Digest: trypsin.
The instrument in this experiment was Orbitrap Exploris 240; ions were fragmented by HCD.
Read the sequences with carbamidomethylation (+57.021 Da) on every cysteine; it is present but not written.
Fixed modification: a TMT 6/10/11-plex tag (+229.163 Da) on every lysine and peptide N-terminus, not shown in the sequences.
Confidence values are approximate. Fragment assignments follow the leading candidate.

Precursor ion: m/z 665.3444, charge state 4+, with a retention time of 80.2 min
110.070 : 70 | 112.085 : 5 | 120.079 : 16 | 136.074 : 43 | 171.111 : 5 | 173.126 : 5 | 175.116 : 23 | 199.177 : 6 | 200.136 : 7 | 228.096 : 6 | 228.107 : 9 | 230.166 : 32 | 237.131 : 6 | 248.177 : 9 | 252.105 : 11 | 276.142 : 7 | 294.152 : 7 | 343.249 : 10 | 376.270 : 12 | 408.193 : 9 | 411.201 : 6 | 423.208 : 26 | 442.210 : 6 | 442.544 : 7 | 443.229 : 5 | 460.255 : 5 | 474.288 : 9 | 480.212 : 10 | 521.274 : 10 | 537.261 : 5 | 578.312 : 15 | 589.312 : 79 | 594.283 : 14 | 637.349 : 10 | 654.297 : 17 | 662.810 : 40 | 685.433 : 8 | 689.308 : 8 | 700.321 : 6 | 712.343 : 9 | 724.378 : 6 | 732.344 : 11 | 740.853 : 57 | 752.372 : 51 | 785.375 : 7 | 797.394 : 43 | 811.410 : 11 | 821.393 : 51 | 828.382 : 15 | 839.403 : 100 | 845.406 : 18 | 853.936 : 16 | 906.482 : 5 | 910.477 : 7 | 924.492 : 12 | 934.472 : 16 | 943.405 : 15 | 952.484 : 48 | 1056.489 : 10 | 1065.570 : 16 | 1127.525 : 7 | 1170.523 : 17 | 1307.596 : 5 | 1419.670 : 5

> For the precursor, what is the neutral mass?
Mass (neutral) 2657.348 Da, computed as (m/z − 1.00728) × 4.

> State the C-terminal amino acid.
R = arginine.

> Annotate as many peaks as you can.
  110.070 imm. H
  112.085 imm. R-NH3
  136.074 imm. Y
  171.111 LG internal
  175.116 y1
  230.166 tag ion
  237.131 VH internal
  252.105 HN internal
  294.152 GVH internal
  343.249 b1
  408.193 GVHN internal
  423.208 y6++
  442.210 y10+++
  442.544 y10+++ isotope
  443.229 y3-NH3
  460.255 y3
  474.288 b2
  480.212 HNID internal
  537.261 y8++
  589.312 b3
  594.283 y9++
  654.297 y10-NH3++
  662.810 y10++
  700.321 y5-NH3
  712.343 y11++
  724.378 a4
  732.344 y12-NH3++
  740.853 y12++
  752.372 b4
  797.394 y13++
  811.410 a5
  821.393 b5-H2O
  828.382 y6-NH3
  839.403 b5
  845.406 y6
  853.936 y14++
  910.477 y15++
  924.492 a6
  934.472 b6-H2O
  943.405 y7-NH3
  952.484 b6
  1056.489 y8-NH3
  1065.570 b7
  1170.523 y9-NH3
  1307.596 y10-NH3

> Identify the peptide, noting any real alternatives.
IMDYSLLLGVHNIDQQERER
Match probability: 99%

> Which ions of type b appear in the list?
b1, b2, b3, b4, b5, b6 and b7.

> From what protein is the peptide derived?
Phosphatidylinositol 4-phosphate 5-kinase type-1 gamma (Pip5k1c, O70161), residues 314 to 333.

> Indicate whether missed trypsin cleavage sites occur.
After R18; 1 in total.

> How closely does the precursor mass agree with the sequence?
Computed m/z 665.3522, giving -11.8 ppm error.